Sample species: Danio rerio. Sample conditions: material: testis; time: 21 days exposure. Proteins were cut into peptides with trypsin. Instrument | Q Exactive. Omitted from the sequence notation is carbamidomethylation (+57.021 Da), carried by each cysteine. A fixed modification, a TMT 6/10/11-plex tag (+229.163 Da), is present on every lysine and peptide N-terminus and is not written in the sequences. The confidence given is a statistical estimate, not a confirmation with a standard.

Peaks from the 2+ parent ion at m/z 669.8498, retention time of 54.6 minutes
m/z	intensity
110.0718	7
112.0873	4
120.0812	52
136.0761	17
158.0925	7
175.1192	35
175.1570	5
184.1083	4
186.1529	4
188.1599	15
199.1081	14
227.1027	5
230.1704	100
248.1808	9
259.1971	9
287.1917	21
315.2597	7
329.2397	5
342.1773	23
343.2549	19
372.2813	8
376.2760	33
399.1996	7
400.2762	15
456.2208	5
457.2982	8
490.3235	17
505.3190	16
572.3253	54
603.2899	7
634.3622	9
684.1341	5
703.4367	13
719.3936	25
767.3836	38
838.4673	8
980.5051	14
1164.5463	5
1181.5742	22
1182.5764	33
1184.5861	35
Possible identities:
1) GIGDFFGGPSR (confidence 99%)
Modified residues: only the fixed ones
Molecular formula: C58[13C]4H92N15[15N]O17
Theoretical neutral mass: 1337.6931 Da
Precursor error: -6.0 ppm
Intensity explained: 58%
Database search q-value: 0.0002
From protein: PCNA-associated factor (pclaf, A0AC58IWD0)
Fragment matches: R-NH3 immonium 112.0873; F immonium 120.0812; y1-NH3 158.0925; y1 175.1192; tag ion 230.1704; a1 259.1971; b1 287.1917; y3-NH3 342.1773; a2 372.2813; y4-NH3 399.1996; b2 400.2762; y5-NH3 456.2208; b3 457.2982; b4 572.3253; y6-NH3 603.2899; b5 719.3936; y7 767.3836; b8 980.5051